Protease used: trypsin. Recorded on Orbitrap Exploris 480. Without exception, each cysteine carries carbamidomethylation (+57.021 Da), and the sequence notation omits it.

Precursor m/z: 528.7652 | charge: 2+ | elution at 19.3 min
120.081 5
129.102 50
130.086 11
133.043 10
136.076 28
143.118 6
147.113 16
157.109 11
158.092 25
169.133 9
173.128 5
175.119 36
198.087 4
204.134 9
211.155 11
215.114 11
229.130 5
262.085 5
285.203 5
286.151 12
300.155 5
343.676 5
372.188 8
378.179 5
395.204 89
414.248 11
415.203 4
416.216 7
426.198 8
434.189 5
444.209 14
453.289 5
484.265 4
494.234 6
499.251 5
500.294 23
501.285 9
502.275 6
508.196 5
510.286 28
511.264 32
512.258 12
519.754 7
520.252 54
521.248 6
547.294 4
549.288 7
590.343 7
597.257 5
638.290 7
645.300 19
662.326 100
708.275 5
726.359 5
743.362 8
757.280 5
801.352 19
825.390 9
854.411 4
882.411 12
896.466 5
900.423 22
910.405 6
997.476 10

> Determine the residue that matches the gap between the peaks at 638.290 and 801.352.
The match is tyrosine (Y): gap 163.062, residue mass 163.063.

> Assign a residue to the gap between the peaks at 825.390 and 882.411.
A difference of 57.021 is observed; it matches glycine (G), residue mass 57.021.

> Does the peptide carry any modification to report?
No, none to report.

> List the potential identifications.
RVYGADYGR - high, 99%

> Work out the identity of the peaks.
  136.076 Y immonium
  157.109 y1-H2O
  158.092 y1-NH3
  175.119 y1
  215.114 y2-NH3
  378.179 y3-NH3
  395.204 y3
  519.754 precursor-H2O++
  520.252 precursor-NH3++
  547.294 b5
  638.290 y6
  645.300 b6-NH3
  662.326 b6
  801.352 y7
  825.390 b7
  854.411 a8
  882.411 b8
  900.423 y8

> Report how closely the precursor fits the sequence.
Referenced to the computed m/z of 528.7647, the error is +1.0 ppm.

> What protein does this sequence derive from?
Uncharacterized protein (A0A8P4KDQ9), residues 298 to 306 (not unique: other genes encoding it, 2).